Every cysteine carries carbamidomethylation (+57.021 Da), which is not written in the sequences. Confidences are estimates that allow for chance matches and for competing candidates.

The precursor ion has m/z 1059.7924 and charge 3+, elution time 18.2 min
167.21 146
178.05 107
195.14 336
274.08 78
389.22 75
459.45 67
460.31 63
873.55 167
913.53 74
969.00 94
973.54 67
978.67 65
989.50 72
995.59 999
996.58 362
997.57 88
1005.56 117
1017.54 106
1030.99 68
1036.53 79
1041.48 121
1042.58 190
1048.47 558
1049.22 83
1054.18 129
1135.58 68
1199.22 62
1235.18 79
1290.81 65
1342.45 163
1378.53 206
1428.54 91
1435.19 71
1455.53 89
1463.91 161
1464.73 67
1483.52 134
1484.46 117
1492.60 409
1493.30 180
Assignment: GHGGDASQASEVNRDESYEAEDEREPSQK
Probability correct: 0.90
Chemical formula: C126H193N41O56 | Monoisotopic mass: 3176.3515 Da | Share of listed intensity explained: 48% | Bond coverage: 10 of 28 | Source protein: Transmembrane protein (TGME49_225320, S8GF26) | Location: 101-129
Explained peaks: 459.45 is y(4), 873.55 is y(7) +ERE, 1041.48 is y(17)++, 1199.22 is y(20)++ +SEV, 1342.45 is y(23)++ +SQA, 1435.19 is y(25)++ +DA, 1463.91 is y(26)++ +G, 1492.60 is y(27)++ +G, 195.14 is b(2) +GH, 995.59 is b(19)++, 1030.99 is b(20)++ +A, 1483.52 is y(27)-H2O++, 167.21 is a(2), 1054.18 is precursor-H2O+++

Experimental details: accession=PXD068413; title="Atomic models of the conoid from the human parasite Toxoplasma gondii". Species of origin: Toxoplasma gondii. The proteins underwent trypsin digestion. The measurements were made on Orbitrap Eclipse. Expect fragment mass errors of up to 0.5 m/z.